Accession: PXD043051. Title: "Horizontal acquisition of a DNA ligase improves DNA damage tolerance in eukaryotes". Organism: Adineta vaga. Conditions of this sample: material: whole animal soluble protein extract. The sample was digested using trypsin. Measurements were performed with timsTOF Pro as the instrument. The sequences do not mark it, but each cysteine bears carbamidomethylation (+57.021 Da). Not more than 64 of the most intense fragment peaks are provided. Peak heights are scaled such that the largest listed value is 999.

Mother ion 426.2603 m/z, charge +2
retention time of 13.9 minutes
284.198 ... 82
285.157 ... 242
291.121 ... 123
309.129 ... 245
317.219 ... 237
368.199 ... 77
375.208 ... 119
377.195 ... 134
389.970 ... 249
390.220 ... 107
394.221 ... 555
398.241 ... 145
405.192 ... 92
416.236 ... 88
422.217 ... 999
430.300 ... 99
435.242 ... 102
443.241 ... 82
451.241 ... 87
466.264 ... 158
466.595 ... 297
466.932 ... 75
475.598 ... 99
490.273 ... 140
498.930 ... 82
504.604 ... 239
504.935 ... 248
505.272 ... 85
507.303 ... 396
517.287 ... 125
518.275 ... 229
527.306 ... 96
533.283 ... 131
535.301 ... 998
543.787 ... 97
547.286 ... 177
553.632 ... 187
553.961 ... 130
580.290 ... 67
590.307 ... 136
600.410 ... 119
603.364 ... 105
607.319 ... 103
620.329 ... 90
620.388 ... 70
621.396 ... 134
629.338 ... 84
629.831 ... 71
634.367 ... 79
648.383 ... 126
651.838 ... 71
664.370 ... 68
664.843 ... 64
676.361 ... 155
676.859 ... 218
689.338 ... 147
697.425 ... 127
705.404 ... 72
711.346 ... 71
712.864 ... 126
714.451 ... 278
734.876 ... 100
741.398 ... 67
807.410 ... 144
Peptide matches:
1. HNGLLIGK, low
2. HNGLLLGK, low
I/L variants: identical fragment masses.
Measured neutral mass: 850.506 Da
Fragment ions (top candidate):
284.198 ... 82 "internal GLL"
285.157 ... 242 "internal NGL"
291.121 ... 123 "b3-H2O"
309.129 ... 245 "b3"
317.219 ... 237 "y3"
368.199 ... 77 "?"
375.208 ... 119 "?"
377.195 ... 134 "?"
389.970 ... 249 "?"
390.220 ... 107 "?"
394.221 ... 555 "a4"
398.241 ... 145 "internal NGLL"
405.192 ... 92 "b4-NH3"
416.236 ... 88 "?"
422.217 ... 999 "b4"
430.300 ... 99 "y4"
435.242 ... 102 "?"
443.241 ... 82 "?"
451.241 ... 87 "?"
466.264 ... 158 "?"
466.595 ... 297 "?"
466.932 ... 75 "?"
475.598 ... 99 "?"
490.273 ... 140 "?"
498.930 ... 82 "?"
504.604 ... 239 "?"
504.935 ... 248 "?"
505.272 ... 85 "?"
507.303 ... 396 "a5"
517.287 ... 125 "b5-H2O"
518.275 ... 229 "b5-NH3"
527.306 ... 96 "?"
533.283 ... 131 "?"
535.301 ... 998 "b5"
543.787 ... 97 "?"
547.286 ... 177 "?"
553.632 ... 187 "?"
553.961 ... 130 "?"
580.290 ... 67 "?"
590.307 ... 136 "?"
600.410 ... 119 "y6"
603.364 ... 105 "?"
607.319 ... 103 "?"
620.329 ... 90 "?"
620.388 ... 70 "a6"
621.396 ... 134 "?"
629.338 ... 84 "?"
629.831 ... 71 "?"
634.367 ... 79 "?"
648.383 ... 126 "b6"
651.838 ... 71 "?"
664.370 ... 68 "?"
664.843 ... 64 "?"
676.361 ... 155 "?"
676.859 ... 218 "?"
689.338 ... 147 "?"
697.425 ... 127 "y7-NH3"
705.404 ... 72 "b7"
711.346 ... 71 "?"
712.864 ... 126 "?"
714.451 ... 278 "y7"
734.876 ... 100 "?"
741.398 ... 67 "?"
807.410 ... 144 "?"